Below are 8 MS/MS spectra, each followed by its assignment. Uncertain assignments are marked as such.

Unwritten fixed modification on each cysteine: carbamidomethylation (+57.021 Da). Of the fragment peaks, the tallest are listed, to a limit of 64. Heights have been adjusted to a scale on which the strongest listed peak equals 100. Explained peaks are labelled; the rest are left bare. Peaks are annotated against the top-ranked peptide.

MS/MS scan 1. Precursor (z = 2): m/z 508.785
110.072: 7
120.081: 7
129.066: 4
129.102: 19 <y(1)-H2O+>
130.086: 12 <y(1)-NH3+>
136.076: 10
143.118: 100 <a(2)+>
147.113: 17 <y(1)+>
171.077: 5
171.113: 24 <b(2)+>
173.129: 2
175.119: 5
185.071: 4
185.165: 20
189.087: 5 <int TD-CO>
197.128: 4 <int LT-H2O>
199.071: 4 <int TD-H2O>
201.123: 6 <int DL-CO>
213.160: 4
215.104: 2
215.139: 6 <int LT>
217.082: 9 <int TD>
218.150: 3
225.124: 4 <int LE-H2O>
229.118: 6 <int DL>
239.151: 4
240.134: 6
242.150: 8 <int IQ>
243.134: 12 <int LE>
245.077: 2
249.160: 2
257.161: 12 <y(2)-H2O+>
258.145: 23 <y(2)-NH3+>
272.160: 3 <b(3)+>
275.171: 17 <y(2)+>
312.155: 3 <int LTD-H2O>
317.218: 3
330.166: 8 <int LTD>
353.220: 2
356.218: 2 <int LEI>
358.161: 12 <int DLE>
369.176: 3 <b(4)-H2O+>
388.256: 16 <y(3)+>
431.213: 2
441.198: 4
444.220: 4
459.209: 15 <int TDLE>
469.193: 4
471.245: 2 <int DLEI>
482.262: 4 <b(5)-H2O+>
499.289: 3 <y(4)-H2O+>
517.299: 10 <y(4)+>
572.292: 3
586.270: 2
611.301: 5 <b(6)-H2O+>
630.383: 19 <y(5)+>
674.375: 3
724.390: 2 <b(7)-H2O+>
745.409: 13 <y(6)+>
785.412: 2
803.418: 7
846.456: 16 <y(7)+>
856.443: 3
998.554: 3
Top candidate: GLTDLEIQK
How sure: confident, 99%
Modifications: none; Explained intensity: 77%; Bond coverage: 7 of 8; From protein: Peroxisomal membrane protein PEX14 (LOC118269224, A0A2H1VVV1); Organism: Spodoptera frugiperda; Precursor neutral mass: 1015.555 Da; Residues whose order the peaks leave open: G1-L2

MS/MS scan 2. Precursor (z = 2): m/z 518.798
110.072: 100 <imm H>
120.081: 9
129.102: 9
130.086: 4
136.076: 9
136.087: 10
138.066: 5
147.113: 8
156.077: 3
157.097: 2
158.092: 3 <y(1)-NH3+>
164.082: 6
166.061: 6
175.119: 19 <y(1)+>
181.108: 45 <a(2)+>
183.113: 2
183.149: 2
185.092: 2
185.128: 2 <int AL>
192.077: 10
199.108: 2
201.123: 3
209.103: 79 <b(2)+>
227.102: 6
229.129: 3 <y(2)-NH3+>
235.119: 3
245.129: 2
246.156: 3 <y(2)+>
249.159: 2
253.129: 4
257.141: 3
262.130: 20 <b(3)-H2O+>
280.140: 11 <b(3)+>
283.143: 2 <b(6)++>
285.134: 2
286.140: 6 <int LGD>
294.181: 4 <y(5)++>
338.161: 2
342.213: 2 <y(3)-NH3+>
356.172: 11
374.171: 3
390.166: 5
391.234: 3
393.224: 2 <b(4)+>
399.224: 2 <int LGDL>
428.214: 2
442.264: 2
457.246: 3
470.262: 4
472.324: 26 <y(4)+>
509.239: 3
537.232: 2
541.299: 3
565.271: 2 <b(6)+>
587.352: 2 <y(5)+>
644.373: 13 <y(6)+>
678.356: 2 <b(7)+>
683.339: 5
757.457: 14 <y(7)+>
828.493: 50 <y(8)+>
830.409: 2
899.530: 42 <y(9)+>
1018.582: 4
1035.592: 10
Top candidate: HAALGDLIAR
How sure: confident, 99%
Modifications: none; Explained intensity: 72%; Bond coverage: 9 of 9; Precursor neutral mass: 1035.581 Da; Residues whose order the peaks leave open: none

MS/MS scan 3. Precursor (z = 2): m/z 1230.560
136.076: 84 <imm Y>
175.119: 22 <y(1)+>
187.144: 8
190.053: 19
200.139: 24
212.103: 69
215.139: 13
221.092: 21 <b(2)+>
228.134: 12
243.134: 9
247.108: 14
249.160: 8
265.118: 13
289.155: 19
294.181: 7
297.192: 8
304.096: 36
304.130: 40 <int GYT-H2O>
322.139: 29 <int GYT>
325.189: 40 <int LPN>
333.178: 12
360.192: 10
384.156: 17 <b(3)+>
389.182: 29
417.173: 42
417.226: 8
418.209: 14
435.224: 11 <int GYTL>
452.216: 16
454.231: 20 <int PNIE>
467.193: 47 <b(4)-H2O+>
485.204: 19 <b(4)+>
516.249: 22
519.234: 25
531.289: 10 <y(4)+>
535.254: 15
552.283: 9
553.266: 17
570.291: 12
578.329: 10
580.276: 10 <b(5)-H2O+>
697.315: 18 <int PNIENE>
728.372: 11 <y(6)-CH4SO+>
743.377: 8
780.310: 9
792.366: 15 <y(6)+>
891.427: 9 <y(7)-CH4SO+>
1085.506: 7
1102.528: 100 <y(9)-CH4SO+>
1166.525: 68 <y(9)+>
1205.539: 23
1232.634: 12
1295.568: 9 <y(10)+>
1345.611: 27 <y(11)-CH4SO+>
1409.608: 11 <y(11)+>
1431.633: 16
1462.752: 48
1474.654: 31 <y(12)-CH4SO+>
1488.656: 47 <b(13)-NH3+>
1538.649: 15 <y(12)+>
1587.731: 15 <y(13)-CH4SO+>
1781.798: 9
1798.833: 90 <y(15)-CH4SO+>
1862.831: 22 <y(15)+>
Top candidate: YGYTLPNIENEPNYNM(+15.99)LNER
How sure: confident, 99%
Modifications: oxidation on M16; Explained intensity: 58%; Bond coverage: 11 of 19; From protein: Large ribosomal subunit protein uL15m (LOC118273266, A0A2H1VD17); Organism: Spodoptera frugiperda; Precursor neutral mass: 2459.105 Da; Residues whose order the peaks leave open: Y1-G2, P6-I8, P12-Y14, N15-M16, L17-E19

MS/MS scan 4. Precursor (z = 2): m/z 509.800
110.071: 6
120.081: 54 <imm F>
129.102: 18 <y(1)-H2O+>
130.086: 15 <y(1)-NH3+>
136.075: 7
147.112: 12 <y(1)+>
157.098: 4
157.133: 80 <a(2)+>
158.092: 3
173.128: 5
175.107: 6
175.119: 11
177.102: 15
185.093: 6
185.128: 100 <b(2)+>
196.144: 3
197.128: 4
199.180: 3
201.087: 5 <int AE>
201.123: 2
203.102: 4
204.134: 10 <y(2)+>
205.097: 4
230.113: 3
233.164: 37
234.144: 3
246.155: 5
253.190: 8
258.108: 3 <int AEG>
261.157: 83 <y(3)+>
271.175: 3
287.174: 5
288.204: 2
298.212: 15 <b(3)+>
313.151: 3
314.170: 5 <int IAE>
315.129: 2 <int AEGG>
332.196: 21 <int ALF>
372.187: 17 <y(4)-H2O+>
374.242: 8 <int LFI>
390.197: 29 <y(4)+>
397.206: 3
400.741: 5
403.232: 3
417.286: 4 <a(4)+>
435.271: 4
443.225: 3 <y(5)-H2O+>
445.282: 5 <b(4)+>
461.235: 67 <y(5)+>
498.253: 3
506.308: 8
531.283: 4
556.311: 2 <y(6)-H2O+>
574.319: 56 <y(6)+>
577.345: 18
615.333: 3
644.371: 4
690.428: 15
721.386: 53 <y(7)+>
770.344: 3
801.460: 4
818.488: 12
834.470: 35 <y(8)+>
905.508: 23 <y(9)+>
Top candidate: IALFIAEGGK
How sure: confident, 99%
Modifications: none; Explained intensity: 75%; Bond coverage: 9 of 9; Precursor neutral mass: 1017.585 Da; Residues whose order the peaks leave open: none

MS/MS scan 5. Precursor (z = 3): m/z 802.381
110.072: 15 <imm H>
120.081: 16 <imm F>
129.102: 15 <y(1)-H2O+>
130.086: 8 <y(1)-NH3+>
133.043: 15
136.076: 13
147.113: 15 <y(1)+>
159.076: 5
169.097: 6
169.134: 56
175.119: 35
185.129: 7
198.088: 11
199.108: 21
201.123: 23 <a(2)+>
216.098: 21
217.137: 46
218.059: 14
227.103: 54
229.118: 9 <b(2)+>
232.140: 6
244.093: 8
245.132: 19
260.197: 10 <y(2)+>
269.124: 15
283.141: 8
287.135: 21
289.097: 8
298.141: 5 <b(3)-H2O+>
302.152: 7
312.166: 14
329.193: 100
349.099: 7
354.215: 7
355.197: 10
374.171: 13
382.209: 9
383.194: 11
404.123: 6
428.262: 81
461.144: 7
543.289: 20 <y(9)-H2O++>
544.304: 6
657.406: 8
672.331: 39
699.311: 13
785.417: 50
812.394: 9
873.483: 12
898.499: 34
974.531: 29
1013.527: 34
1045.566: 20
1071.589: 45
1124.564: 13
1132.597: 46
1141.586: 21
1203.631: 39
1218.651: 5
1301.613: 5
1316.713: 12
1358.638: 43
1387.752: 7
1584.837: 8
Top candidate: DLSNGM(+15.99)PANVDATTFIDHTEIK
How sure: tentative, 60%
Precursor neutral mass: 2404.121 Da

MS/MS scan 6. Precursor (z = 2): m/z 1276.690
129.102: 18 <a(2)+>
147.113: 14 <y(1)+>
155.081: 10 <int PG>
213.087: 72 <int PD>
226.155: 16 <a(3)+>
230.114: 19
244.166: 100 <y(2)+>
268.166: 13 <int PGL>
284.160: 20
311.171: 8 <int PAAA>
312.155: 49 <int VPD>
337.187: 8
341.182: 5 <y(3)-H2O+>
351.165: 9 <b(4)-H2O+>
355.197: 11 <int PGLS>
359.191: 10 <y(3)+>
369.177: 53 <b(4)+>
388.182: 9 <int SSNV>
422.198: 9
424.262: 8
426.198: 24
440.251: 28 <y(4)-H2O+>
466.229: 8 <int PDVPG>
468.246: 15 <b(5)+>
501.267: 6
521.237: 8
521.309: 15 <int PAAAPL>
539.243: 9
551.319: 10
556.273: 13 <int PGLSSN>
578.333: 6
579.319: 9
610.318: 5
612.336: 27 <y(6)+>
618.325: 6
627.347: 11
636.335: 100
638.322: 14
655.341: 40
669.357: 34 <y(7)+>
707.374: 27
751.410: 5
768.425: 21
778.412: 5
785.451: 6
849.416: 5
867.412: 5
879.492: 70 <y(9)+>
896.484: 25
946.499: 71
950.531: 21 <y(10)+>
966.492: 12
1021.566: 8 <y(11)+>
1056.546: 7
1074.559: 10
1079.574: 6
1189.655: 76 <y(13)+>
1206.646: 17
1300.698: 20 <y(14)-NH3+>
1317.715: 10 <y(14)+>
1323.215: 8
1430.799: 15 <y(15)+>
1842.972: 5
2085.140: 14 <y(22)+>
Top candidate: GVPDVPGLSSNVIQPAAAPLGPGVDPK
How sure: confident, 99%
Modifications: none; Explained intensity: 58%; Bond coverage: 13 of 26; From protein: NADH dehydrogenase [ubiquinone] flavoprotein 3, mitochondrial (LOC126910726, A0A2H1WFX6); Organism: Spodoptera frugiperda; Precursor neutral mass: 2551.365 Da; Residues whose order the peaks leave open: G1-D4, P6-V12, P15-A16, P19-L20, P22-V24

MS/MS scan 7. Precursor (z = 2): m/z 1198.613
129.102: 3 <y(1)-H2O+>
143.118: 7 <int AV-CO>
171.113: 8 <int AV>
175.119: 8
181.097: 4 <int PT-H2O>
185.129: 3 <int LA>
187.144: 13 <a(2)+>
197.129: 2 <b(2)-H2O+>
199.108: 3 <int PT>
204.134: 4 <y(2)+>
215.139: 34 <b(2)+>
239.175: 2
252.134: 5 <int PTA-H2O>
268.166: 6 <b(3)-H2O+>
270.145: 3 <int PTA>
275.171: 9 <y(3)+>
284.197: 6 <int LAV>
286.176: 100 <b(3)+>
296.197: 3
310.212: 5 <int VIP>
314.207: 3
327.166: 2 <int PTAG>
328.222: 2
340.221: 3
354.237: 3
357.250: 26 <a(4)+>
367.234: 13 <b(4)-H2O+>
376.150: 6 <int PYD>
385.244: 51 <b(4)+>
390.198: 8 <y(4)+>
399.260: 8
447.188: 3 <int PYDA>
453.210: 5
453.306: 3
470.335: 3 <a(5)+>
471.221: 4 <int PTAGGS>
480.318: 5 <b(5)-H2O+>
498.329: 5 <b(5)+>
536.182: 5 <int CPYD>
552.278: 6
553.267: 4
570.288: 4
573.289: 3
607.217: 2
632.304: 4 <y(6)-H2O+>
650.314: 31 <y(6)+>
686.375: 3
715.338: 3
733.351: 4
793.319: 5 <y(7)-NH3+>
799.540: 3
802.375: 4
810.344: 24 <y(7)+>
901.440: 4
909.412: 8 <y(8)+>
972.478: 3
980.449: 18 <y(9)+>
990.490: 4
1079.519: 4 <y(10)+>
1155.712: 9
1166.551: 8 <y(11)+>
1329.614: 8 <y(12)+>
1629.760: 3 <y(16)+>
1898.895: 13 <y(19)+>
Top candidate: TLAVIPTAGGSVYSVAVCPYDAGK
How sure: confident, 99%
Modifications: only the fixed ones; Explained intensity: 83%; Bond coverage: 15 of 23; Precursor neutral mass: 2395.211 Da; Residues whose order the peaks leave open: T1-L2, P6-A8, G9-V12, P19-Y20, G23-K24

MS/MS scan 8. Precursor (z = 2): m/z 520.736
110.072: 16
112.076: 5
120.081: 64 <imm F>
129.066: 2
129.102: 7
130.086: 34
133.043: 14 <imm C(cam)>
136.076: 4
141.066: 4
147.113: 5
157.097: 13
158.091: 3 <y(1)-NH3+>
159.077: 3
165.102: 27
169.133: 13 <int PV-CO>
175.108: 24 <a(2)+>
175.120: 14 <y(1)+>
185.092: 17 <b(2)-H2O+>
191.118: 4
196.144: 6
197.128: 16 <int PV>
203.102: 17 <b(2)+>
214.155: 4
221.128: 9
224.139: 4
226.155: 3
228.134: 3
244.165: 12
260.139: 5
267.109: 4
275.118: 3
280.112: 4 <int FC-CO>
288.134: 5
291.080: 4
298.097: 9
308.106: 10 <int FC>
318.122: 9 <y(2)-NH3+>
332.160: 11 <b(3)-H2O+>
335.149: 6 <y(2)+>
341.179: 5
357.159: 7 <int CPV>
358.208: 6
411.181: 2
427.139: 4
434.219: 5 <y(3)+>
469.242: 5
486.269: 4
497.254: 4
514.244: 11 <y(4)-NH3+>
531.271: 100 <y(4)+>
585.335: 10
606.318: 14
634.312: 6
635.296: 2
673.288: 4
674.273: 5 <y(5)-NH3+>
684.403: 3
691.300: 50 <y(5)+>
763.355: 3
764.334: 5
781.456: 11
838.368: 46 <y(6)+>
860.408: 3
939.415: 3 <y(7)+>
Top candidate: TTFCPVCR
How sure: confident, 99%
Modifications: only the fixed ones; Explained intensity: 61%; Bond coverage: 7 of 7; Precursor neutral mass: 1039.457 Da; Residues whose order the peaks leave open: none

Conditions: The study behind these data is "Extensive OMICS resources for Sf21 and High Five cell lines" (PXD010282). Species listed for the study: Spodoptera frugiperda and Trichoplusia ni. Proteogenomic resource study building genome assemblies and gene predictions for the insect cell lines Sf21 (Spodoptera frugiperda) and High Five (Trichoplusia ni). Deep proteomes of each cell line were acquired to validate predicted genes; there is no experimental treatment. Proteins were digested with trypsin. Peaks come from MaxQuant's processed lists, in which most multiply charged fragments are given as 1+.